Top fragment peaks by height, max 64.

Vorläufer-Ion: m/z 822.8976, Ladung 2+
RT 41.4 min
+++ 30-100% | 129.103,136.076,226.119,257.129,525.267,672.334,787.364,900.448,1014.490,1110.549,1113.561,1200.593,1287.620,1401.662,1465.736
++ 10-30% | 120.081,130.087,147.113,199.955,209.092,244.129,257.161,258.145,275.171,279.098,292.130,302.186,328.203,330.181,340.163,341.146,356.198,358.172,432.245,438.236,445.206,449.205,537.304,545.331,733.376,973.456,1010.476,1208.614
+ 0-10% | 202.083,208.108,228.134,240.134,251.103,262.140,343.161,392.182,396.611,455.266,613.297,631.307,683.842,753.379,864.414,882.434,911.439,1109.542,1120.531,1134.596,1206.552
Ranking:
- DKNSSVNIDFSYQK - 0.99
Formula: C71H109N19O26
Calculated mass: 1643.7791 Da
Precursor error: +0.9 ppm
Matched intensity: 68%
Backbone bonds with an ion: 12 of 13
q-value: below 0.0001
Precursor neutral mass: 1643.781 Da
Fragment ions:
120.081 Imm-F
129.103 y1-H2O
130.087 y1-NH3
136.076 Imm-Y
147.113 y1
202.083 int NS
226.119 b2-H2O
228.134 int NI
244.129 b2
251.103 int SY
257.161 y2-H2O
258.145 y2-NH3
275.171 y2
292.130 int YQ
330.181 a3
340.163 b3-H2O
341.146 b3-NH3
343.161 int NID
358.172 b3
438.236 y3
445.206 b4
525.267 y4
613.297 b6-H2O
631.307 b6
672.334 y5
787.364 y6
882.434 y7-H2O
900.448 y7
973.456 b9
1014.490 y8
1113.561 y9
1120.531 b10
1200.593 y10
1287.620 y11
1401.662 y12

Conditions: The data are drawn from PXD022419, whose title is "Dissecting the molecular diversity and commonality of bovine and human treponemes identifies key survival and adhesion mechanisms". Proteolytic enzyme: trypsin. The instrument used was Q Exactive.